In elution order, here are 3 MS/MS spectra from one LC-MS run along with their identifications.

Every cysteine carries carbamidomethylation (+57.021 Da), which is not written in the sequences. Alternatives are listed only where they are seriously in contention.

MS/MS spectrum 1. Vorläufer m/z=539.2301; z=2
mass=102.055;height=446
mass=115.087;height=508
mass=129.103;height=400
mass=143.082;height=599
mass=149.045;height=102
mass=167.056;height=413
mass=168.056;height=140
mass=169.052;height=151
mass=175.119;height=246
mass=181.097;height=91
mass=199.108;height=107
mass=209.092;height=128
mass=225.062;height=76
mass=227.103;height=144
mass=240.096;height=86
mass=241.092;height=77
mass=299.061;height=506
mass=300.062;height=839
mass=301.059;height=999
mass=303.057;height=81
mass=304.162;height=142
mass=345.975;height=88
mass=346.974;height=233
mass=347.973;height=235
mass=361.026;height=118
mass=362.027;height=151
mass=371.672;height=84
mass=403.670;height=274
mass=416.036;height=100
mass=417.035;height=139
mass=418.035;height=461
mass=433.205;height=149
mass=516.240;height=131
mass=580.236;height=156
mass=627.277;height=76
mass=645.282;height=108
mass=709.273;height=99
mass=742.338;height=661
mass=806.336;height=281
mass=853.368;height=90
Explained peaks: y1 +R at 175.119, y2 +E at 304.162, y3 +E at 433.205, y4 +M[Oxidation] at 580.236, y6 +PE at 806.336, y6 2+ at 403.670, b2 +AA at 143.082, y4-CH4SO at 516.240, y5-CH4SO at 645.282, y6-CH4SO at 742.338, y6-CH4SO 2+ at 371.672, a2 at 115.087, imm. E at 102.055
Call: AAEPEM[Oxidation]EER
How sure: 99%
Other contenders: nothing close
Precursor error: +1.1 ppm | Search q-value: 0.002 | Stretches of unproven order: P4-E5

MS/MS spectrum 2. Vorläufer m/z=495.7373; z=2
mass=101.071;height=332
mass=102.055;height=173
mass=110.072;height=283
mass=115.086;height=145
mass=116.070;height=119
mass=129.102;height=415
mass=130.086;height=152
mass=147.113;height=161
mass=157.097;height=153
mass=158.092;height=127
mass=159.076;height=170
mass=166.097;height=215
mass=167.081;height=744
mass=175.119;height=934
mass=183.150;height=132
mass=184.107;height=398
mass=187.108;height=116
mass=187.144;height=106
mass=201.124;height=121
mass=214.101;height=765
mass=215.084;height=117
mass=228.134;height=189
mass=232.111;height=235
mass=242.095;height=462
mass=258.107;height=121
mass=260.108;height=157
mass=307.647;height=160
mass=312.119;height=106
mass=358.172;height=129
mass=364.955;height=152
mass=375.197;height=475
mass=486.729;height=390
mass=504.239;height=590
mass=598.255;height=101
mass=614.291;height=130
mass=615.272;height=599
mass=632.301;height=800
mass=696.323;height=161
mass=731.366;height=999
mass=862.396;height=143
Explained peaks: y1 +R at 175.119, y3 +AE at 375.197, y4 +E at 504.239, y5 +Q at 632.301, y6 +V at 731.366, y7 +M at 862.396, b2 +QM at 260.108, y1-NH3 at 158.092, y3-NH3 at 358.172, y5-H2O at 614.291, y5-NH3 at 615.272, y5-H2O 2+ at 307.647, b2-H2O at 242.095, b5-H2O at 598.255, a1 at 101.071, a2 at 232.111, prec-H2O 2+ at 486.729, int VQ at 228.134, int QE at 258.107, imm. E at 102.055
Call: QMVQEAER
How sure: 99%
Other contenders: nothing close
Precursor error: +0.0 ppm | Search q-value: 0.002 | Stretches of unproven order: A6-E7

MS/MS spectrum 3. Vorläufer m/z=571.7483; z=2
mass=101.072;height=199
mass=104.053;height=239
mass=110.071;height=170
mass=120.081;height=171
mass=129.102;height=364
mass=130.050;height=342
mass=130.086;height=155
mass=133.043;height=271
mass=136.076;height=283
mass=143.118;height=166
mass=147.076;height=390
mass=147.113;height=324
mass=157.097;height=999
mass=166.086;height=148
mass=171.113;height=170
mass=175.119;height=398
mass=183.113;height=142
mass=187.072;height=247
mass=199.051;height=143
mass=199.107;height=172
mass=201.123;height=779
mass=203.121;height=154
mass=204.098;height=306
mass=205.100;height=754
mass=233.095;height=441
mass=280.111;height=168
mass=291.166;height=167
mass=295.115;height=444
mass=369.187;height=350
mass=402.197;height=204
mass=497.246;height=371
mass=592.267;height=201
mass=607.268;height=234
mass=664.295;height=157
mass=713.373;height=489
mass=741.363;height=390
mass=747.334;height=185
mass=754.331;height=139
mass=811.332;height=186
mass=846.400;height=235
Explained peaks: y1 +K at 147.113, y6 at 664.295, y7 +M[Oxidation] at 811.332, b2 +TM at 233.095, y1-H2O at 129.102, y1-NH3 at 130.086, y7-CH4SO at 747.334, y8-CH4SO at 846.400, a2 at 205.100, imm. M at 104.053
Call: TMVM[Oxidation]GDDMVK
How sure: 90%
Other contenders: nothing close
Precursor error: +0.3 ppm | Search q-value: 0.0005 | Stretches of unproven order: T1-M2, G5-V9

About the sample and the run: The sample was sourced from Arabidopsis thaliana. Immunoprecipitation-mass spectrometry was used to identify proteins interacting with the receptor-like kinase FERONIA in Arabidopsis, using FER-GFP transgenic plants. A control pull-down was compared with FER-GFP pull-downs at 0 h and 6 h. Enzyme: trypsin. For these measurements the instrument was Q Exactive Plus and fragmentation was done by HCD.